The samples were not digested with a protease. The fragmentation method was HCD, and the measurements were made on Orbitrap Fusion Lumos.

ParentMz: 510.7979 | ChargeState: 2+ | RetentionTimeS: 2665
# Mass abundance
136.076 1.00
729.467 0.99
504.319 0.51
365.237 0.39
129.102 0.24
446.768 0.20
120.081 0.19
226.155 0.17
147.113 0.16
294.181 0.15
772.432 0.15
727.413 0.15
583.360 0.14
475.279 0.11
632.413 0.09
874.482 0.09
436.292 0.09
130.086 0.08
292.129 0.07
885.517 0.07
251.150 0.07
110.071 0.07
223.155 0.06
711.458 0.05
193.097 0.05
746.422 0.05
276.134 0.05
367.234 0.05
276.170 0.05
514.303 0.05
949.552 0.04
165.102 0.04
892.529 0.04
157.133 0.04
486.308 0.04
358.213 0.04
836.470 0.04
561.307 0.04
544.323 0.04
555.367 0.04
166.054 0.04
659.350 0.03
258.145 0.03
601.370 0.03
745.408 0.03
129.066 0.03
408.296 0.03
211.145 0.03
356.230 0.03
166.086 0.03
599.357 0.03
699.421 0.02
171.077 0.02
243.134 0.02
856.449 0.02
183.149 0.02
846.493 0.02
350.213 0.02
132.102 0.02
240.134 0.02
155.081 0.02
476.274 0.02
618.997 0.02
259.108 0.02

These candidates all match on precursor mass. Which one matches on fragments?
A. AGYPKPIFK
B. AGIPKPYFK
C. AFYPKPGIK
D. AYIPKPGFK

Answer: A
Matched fragment ions of the b and y series: 14 for A, 9 for B, 4 for C and 6 for D.

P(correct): 0.99
Peak assignments: {"Imm-F": 120.081, "b2": 129.066, "y1-H2O": 129.102, "y1-NH3": 130.086, "Imm-Y": 136.076, "y1": 147.113, "int PI-CO": 183.149, "int PI": 211.145, "int PK": 226.155, "y2-H2O": 276.170, "b3": 292.129, "y2": 294.181, "int PIF": 358.213, "y6++": 365.237, "int PKPI": 436.292, "y7++": 446.768, "y8++": 475.279, "y4-H2O": 486.308, "y4": 504.319, "int PKPIF": 583.360, "y5": 632.413, "a7": 699.421, "b7": 727.413, "y6": 729.467, "a8": 846.493, "b8": 874.482, "y7": 892.529, "y8": 949.552}